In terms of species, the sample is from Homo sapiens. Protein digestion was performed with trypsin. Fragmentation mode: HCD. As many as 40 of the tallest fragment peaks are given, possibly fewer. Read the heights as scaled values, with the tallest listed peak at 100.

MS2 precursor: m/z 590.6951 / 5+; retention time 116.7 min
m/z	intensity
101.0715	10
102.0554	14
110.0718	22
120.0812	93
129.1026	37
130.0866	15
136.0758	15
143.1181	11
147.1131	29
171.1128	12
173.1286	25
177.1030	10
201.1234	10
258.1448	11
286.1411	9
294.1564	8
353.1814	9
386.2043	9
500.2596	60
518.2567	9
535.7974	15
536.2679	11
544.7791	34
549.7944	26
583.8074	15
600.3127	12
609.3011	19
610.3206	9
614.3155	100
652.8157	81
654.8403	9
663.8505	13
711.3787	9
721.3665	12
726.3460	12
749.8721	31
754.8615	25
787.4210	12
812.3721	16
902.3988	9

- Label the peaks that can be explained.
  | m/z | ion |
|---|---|
| 147.11 | y1 |
| 518.26 | y4 |
| 544.78 | y8++ |
| 609.30 | y9++ |
| 652.82 | y10++ |
| 726.35 | y11++ |
| 754.86 | y12++ |
| 812.37 | y13++ |
| 294.16 | b3 |
| 500.26 | b9++ |
| 549.79 | b10++ |
| 614.32 | b11++ |
| 663.85 | b12++ |
| 721.37 | b13++ |
| 749.87 | b14++ |
| 130.09 | y1-NH3 |
| 258.14 | y2-NH3 |
| 386.20 | y3-NH3 |
| 536.27 | y8-NH3++ |
| 654.84 | b12-H2O++ |
| 129.10 | a2 |
| 173.13 | int SI-CO |
| 201.12 | int SI |
| 101.07 | imm(Q) |
| 102.06 | imm(E) |
| 110.07 | imm(H) |
| 120.08 | imm(F) |

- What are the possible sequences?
  VGHSIRHPDVEVDGFSELRWDDQQK
Posterior probability: 99%

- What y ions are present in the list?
  y1, y4, y8, y9, y10, y11, y12 and y13.

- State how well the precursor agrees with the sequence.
  Using the theoretical m/z of 590.6906, one obtains an error of +7.6 ppm.

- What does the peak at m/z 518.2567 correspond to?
  m/z 518.2567 is due to y4, that is, the last 4 residues (DQQK), charge 1+.

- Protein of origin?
  Poly [ADP-ribose] polymerase 1 (PARP1, P09874), residues 60 to 84.